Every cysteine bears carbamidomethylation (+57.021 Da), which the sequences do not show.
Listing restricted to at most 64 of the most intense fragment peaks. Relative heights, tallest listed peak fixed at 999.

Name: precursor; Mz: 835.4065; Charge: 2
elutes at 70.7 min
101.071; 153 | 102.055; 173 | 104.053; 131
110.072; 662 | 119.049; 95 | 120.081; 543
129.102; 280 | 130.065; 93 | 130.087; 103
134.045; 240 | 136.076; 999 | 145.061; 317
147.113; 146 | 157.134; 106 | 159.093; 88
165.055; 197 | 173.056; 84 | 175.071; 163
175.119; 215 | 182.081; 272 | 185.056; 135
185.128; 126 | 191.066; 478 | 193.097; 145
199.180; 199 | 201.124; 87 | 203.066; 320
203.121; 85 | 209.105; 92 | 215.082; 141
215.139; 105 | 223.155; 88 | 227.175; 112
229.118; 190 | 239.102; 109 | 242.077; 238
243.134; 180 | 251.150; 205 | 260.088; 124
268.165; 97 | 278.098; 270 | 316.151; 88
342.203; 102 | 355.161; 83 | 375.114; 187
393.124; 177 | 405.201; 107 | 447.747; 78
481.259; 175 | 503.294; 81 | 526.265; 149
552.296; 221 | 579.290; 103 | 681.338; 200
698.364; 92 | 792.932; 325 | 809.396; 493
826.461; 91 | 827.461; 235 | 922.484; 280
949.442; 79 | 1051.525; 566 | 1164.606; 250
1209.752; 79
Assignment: MVLHAEQIELIDSGD, high, 99%
Modifications: none
Molecular formula: C71H116N18O26S
Monoisotopic mass: 1668.8029 Da
Mass error: -2.7 ppm
Bonds covered: 11 of 14
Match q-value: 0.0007
Order taken from the database: M1-H4
Annotation: immonium Q at 101.071; immonium E at 102.055; immonium M at 104.053; immonium H at 110.072; y1 at 134.045; y2-H2O at 173.056; y2 at 191.066; a2 at 203.121; y3-H2O at 260.088; y3 at 278.098; internal-IDS at 316.151; internal-LID at 342.203; y4-H2O at 375.114; y4 at 393.124; b7^2+ at 405.201; b4 at 481.259; b9^2+ at 526.265; b5 at 552.296; b6 at 681.338; b7 at 809.396; b8 at 922.484; b9 at 1051.525; b10 at 1164.606

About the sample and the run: The digesting enzyme was trypsin. Note that the data were acquired on Q Exactive HF with HCD fragmentation.